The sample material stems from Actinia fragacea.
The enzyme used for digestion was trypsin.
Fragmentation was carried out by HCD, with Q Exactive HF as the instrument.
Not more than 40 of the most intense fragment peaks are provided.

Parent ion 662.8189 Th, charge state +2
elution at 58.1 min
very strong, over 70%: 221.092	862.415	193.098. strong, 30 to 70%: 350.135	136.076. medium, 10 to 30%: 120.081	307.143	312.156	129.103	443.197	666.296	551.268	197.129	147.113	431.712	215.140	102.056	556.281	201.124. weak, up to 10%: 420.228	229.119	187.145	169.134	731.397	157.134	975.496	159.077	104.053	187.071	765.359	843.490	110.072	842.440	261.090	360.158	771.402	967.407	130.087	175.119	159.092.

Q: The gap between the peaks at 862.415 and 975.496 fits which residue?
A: Peak-to-peak difference 113.081; matches leucine or isoleucine (L/I), residue mass 113.084.

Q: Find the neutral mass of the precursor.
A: Take the m/z, subtract 1.00728, multiply what remains by 2, and you get 1323.623 Da.

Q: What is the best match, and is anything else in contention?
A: GYEIPVDMLC(cam)K
Chance of being right: 99%

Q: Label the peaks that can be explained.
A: 102.056 [immonium E], 104.053 [immonium M], 129.103 [y1-H2O], 130.087 [y1-NH3], 136.076 [immonium Y], 147.113 [y1], 169.134 [int(PV-CO)], 193.098 [a2], 197.129 [int(PV)], 221.092 [b2], 307.143 [y2], 312.156 [int(PVD)], 350.135 [b3], 360.158 [int(DML)], 420.228 [y3], 431.712 [y7^2+], 443.197 [int(PVDM)], 551.268 [y4], 556.281 [int(PVDML)], 666.296 [y5], 765.359 [y6], 862.415 [y7], 975.496 [y8]

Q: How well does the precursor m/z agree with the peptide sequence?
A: A theoretical m/z of 662.8174 puts the error at +2.2 ppm.

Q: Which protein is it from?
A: Proteasome subunit alpha type (LOC116294897, A0A6P8HSN0, Actinia tenebrosa), residues 106 to 116.

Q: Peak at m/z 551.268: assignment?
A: The annotation at m/z 551.268 is y4, which stands for the last 4 residues (MLCK), charge 1+.

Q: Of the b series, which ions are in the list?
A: b2 and b3.